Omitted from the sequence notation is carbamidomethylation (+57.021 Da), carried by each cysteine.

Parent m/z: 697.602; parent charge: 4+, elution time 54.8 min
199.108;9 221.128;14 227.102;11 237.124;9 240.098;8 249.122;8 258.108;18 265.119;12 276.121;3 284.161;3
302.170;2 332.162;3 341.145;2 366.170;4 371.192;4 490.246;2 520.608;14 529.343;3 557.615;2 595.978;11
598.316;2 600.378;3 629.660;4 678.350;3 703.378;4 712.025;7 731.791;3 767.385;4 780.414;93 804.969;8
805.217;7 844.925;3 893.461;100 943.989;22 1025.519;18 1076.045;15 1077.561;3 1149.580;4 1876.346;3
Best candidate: STSLTFTYTPEPGPRPHCSAAGAILR
Estimated probability: 90%
Runners-up: none found
Modified residues: only the fixed ones
Theoretical neutral mass: 2786.3810 Da
Bond coverage: 11 of 25
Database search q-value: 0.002
Taxon: Mus musculus
Residues whose order the peaks leave open: S1-S3, L4-T5, P12-G13, P14-A20, G22-R26
Fragment ions:
893.461 → y17^2
780.414 → y15^2
943.989 → y18^2
1025.519 → y19^2
258.108 → b3-H2O
1076.045 → y20^2
520.608 → y15^3
221.128 → int. TF-CO
265.119 → int. TY
595.978 → y17^3
227.102 → int. PE
237.124 → int. TY-CO
199.108 → int. TP
249.122 → int. TF
1149.580 → y21^2
629.660 → y18^3
703.378 → y13^2
371.192 → b4-H2O
844.925 → y16^2
600.378 → y6
276.121 → b3
284.161 → int. TSL-H2O
529.343 → y5
302.170 → int. TSL
490.246 → b5

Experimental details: The sample was sourced from Mus musculus. Sample conditions: material: macrophages; treatment: lipopolysaccharide; extract: K-ε-GG ubiquitin remnant peptide enrichment. The digestion used trypsin. The measurements used Q Exactive as the mass spectrometer and HCD for fragmentation.